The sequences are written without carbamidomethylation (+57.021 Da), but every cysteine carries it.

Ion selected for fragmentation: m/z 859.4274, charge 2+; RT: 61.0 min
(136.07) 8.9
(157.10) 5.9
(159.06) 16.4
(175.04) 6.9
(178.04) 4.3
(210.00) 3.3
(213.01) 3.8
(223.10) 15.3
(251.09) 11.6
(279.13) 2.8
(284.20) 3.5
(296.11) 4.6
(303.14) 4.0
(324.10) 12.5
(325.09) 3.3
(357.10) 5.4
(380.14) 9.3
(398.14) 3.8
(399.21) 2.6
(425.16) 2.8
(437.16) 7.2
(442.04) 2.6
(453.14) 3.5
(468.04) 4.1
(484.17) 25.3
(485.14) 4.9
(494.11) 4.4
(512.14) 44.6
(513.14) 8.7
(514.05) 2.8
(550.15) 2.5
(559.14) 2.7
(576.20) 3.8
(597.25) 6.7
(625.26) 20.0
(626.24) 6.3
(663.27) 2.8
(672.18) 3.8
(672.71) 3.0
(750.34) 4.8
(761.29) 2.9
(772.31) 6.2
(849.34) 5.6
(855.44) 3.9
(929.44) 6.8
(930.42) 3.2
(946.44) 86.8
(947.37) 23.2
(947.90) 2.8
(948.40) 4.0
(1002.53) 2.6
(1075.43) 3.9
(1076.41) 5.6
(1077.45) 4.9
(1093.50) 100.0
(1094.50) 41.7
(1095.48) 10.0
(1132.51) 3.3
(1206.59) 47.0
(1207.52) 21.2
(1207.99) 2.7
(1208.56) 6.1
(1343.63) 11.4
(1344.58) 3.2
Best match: STWHIFPVSSCIQR
Posterior probability: 0.99
Calculated monoisotopic mass: 1716.8406 Da | Intensity explained: 77% | Backbone bonds with an ion: 10 of 13 | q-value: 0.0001 | Order taken from the database: S1-W3, C11-I12
Ion assignments:
  175.04 y1 +R
  303.14 y2 +Q
  576.20 y4 +CI
  663.27 y5 +S
  750.34 y6 +S
  849.34 y7 +V
  425.16 y7 2+
  946.44 y8 +P
  1093.50 y9 +F
  1206.59 y10 +I
  1343.63 y11 +H
  512.14 b4
  625.26 b5 +I
  772.31 b6 +F
  157.10 y1-H2O
  398.14 y3-H2O
  559.14 y4-NH3
  929.44 y8-NH3
  1075.43 y9-H2O
  1076.41 y9-NH3
  357.10 b3-H2O
  494.11 b4-H2O
  484.17 a4
  597.25 a5
  159.06 imm(W)
  513.14 b4 M+1
  626.24 b5 M+1
  930.42 y8-NH3 M+1
  947.37 y8 M+1
  1094.50 y9 M+1
  1207.52 y10 M+1
  1344.58 y11 M+1

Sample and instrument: Enzyme: trypsin. Frag. method: HCD. The fragment scans are low resolution (about ±0.5 m/z).